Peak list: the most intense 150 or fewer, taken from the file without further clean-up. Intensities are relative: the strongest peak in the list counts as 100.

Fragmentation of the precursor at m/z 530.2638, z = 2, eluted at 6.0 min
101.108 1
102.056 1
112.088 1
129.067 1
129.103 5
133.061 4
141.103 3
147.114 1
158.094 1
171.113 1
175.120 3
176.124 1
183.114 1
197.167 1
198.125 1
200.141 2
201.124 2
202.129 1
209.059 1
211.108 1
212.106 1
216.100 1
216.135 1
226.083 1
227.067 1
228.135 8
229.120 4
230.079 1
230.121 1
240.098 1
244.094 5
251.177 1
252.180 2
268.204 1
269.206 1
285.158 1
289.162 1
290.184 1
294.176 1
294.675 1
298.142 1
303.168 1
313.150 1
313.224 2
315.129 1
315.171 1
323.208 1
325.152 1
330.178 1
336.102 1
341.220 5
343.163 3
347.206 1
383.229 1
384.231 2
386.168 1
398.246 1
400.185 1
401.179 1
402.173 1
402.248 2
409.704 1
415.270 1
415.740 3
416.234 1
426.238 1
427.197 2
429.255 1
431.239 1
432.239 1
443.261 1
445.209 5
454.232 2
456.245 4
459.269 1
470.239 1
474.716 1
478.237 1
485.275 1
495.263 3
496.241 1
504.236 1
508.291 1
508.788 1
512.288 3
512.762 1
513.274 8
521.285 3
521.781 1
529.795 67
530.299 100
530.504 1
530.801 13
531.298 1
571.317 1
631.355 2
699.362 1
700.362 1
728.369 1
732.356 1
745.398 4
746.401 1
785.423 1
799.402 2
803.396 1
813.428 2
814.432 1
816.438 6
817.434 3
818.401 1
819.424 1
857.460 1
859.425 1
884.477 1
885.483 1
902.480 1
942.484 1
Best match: DQANTQLNR [almost certain]
Mods: none
Molecular formula: C41H70N16O17
Calculated monoisotopic mass: 1058.5105 Da
Intensity explained: 10%
Cleavages seen: 6 of 8
From protein: Histidine biosynthesis bifunctional protein HisIE (hisI, A0A8S0WQ58)
Position in protein: 4-12
Taxon: Acididesulfobacillus acetoxydans
Residues the ladder does not order: D1-Q2, T5-Q6
Fragment annotation: 175.120 (y_1), 289.162 (y_2), 402.248 (y_3), 631.355 (y_5), 745.398 (y_6), 816.438 (y_7), 244.094 (b_2), 315.129 (b_3), 158.094 (y_1-17), 728.369 (y_6-17), 799.402 (y_7-17), 226.083 (b_2-18), 227.067 (b_2-17), 216.100 (a_2), 112.088 (Imm-R-17), 176.124 (y_1 iso1), 746.401 (y_6 iso1), 817.434 (y_7 iso1)

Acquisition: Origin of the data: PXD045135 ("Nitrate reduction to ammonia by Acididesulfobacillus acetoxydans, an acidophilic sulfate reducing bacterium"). Taxonomy: Acididesulfobacillus acetoxydans. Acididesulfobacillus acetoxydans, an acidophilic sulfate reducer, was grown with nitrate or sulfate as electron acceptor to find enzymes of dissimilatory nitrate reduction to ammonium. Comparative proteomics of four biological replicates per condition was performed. The sample: strain: DSM 29876; material: cells; medium: anoxic basal medium with glycerol and yeast extract; time: mid-exponential phase; treatment: sulfate as electron acceptor (20 mM sulfate). Digestion was done with trypsin. MS/MS on Orbitrap Exploris 480, fragmentation by HCD.